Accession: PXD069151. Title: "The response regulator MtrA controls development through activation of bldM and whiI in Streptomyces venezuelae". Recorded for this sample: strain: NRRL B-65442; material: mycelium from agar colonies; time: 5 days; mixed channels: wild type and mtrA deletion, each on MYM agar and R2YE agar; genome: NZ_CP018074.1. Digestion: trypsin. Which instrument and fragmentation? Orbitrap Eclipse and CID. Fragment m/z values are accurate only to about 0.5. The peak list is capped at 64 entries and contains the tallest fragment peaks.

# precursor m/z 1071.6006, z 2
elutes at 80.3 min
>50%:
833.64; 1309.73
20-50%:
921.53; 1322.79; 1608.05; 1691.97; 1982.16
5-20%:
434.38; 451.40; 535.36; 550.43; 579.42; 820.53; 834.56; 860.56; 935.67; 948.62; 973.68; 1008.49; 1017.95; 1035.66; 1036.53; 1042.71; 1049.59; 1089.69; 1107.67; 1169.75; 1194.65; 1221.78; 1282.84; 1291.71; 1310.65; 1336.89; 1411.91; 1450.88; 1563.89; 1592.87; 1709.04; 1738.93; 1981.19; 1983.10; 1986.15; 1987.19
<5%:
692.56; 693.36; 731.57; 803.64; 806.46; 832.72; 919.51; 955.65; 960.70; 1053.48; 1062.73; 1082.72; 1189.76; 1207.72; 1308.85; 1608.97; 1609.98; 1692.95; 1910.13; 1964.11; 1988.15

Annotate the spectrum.
451.40 y1, 535.36 b2, 579.42 y2, 692.56 y3, 731.57 b4, 803.64 y4-NH3, 820.53 y4, 860.56 b5, 935.67 y5, 955.65 b6-H2O, 973.68 b6, 1042.71 b7-H2O, 1062.73 p-H2O++, 1082.72 y6, 1169.75 y7, 1189.76 b8-H2O, 1207.72 b8, 1282.84 y8, 1322.79 b9, 1411.91 y9, 1450.88 b10, 1563.89 b11, 1608.05 y11, 1608.97 y11 isotope, 1691.97 b12, 1692.95 b12 isotope, 1709.04 y12

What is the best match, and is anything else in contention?
(tmtpro)-ETPVELSFDQIQK(tmtpro)
Estimated probability: 0.99

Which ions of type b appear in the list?
b2, b4, b5, b6, b8, b9, b10, b11 and b12.

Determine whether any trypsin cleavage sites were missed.
No site was missed.